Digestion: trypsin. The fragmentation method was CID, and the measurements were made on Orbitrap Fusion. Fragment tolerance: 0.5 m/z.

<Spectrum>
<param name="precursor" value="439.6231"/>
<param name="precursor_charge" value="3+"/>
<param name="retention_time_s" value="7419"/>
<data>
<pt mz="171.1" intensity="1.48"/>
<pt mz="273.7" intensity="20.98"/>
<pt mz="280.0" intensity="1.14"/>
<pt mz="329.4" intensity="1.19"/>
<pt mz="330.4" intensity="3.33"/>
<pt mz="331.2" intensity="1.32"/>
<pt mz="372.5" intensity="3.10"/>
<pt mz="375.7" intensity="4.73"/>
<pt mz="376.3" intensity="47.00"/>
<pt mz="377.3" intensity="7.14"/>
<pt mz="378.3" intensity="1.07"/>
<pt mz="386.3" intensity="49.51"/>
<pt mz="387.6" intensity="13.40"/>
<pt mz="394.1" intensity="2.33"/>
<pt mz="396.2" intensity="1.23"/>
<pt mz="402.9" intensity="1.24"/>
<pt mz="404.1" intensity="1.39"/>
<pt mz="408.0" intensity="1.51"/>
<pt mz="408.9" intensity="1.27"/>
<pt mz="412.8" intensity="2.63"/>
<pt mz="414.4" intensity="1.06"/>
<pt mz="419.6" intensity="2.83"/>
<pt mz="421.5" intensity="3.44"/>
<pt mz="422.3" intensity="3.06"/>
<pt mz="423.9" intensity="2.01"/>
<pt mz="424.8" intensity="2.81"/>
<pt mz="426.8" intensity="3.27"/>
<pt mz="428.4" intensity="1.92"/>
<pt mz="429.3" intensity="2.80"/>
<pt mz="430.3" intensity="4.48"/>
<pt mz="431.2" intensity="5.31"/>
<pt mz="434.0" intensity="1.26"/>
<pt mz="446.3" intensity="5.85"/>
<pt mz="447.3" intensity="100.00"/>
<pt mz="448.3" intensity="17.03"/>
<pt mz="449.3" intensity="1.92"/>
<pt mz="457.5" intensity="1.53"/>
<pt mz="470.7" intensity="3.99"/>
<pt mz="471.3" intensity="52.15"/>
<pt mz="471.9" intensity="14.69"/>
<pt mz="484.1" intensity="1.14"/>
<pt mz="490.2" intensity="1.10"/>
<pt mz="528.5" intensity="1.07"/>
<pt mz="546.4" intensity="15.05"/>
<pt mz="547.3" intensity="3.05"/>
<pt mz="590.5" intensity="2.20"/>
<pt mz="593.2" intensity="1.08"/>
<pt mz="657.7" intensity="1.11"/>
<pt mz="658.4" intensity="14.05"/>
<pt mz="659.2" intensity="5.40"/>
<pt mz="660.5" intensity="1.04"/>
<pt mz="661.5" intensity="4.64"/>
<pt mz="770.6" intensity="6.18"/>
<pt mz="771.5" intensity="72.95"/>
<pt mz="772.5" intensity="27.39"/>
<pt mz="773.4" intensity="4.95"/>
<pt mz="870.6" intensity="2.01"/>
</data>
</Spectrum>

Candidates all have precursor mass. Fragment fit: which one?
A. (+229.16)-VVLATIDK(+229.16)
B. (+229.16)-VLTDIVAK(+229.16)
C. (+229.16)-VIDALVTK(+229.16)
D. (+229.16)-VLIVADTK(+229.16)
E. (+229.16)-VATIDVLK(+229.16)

Option B: (+229.16)-VLTDIVAK(+229.16). The matched b and y ions number 3 for A, 10 for B, 2 for C, 2 for D and 3 for E.

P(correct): 99%
Annotated peaks: 273.7 y3++, 330.4 y4++, 376.3 y1, 386.3 b5++, 387.6 y5++, 426.8 b6-H2O++, 447.3 y2, 448.3 y2 13C, 471.3 b7++, 546.4 y3, 547.3 y3 13C, 658.4 b4, 659.2 b4 13C, 771.5 b5, 772.5 b5 13C, 870.6 b6